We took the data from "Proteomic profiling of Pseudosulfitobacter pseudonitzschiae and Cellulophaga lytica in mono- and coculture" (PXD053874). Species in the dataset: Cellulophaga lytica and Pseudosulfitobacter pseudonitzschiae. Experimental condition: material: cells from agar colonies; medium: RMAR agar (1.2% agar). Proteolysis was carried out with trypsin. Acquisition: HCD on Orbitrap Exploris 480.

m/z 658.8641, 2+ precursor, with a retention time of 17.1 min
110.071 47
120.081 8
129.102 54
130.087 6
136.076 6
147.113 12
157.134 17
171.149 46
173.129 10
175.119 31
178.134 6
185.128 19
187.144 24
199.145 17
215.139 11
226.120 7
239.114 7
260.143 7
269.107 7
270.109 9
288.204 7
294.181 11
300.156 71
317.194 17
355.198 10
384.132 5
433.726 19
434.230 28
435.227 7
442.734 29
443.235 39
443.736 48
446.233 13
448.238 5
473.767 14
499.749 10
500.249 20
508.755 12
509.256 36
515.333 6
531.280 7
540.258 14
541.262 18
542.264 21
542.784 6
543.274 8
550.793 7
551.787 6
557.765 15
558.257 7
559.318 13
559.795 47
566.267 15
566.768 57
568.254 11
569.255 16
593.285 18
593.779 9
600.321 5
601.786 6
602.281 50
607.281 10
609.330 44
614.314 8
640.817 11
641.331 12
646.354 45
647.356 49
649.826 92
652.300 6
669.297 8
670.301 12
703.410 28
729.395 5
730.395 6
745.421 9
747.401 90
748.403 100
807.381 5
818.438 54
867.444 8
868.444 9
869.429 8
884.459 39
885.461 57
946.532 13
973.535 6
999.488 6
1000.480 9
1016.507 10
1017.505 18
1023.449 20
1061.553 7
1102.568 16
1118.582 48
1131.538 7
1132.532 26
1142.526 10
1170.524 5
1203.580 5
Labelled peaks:
  171.149 a2
  175.119 y1
  199.145 b2
  288.204 y2
  473.767 y8(2+)
  515.333 y4
  531.280 y9(2+)
  550.793 y10-18(2+)
  559.795 y10(2+)
  600.321 y11-18(2+)
  609.330 y11(2+)
  614.314 b6
  703.410 y6
  818.438 y7
  946.532 y8
  1061.553 y9
  1118.582 y10
First choice: VVGDKDTSLNLR
Est. probability: 0.99
Modified residues: none
Formula: C55H97N17O20
Calculated mass: 1315.7096 Da
Precursor mass error: +3.1 ppm
Organism: Cellulophaga lytica
Observed mass: 1315.714 Da
Likely co-fragmented peptide: LADMHTSIEAAR (2+), giving b2 185.128, b3 300.156, y3 317.194, y4 446.233, y5 559.318, b5 568.254, y6 646.354, y7 747.401, y8 884.459